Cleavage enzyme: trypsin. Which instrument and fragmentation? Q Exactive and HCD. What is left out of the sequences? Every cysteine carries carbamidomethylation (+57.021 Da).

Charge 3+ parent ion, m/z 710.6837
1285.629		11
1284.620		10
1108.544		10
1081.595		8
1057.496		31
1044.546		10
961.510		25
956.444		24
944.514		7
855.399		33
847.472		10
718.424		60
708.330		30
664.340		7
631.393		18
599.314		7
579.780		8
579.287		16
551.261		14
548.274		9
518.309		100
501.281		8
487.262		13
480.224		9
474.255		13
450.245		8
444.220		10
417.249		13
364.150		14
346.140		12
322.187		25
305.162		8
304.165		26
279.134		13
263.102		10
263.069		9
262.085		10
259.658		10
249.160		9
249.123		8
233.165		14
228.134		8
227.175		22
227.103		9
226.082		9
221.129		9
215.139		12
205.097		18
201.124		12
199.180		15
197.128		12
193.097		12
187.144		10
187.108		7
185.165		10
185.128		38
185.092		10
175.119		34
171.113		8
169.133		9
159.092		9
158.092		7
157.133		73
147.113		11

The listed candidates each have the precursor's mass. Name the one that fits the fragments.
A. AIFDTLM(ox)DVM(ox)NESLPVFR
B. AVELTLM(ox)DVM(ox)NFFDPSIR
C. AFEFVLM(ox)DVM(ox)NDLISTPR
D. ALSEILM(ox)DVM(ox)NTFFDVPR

A, that is, AIFDTLM(ox)DVM(ox)NESLPVFR. Matching the b and y ions to the spectrum gives 11 for A, 2 for B, 1 for C and 2 for D.

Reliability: 99%
Assignments: {"157.133": "a2", "158.092": "y1-NH3", "169.133": "PV-CO internal", "175.119": "y1", "185.128": "b2", "187.144": "TL-CO internal", "197.128": "PV internal", "201.124": "SL internal", "215.139": "TL internal", "259.658": "y4²⁺", "262.085": "M(ox)N internal", "263.069": "M(ox)D internal", "263.102": "FD internal", "305.162": "y2-NH3", "322.187": "y2", "346.140": "FDT-H2O internal", "364.150": "FDT internal", "501.281": "y4-NH3", "518.309": "y4", "548.274": "b5", "631.393": "y5", "718.424": "y6", "847.472": "y7", "961.510": "y8", "1044.546": "y9-CH4SO", "1108.544": "y9"}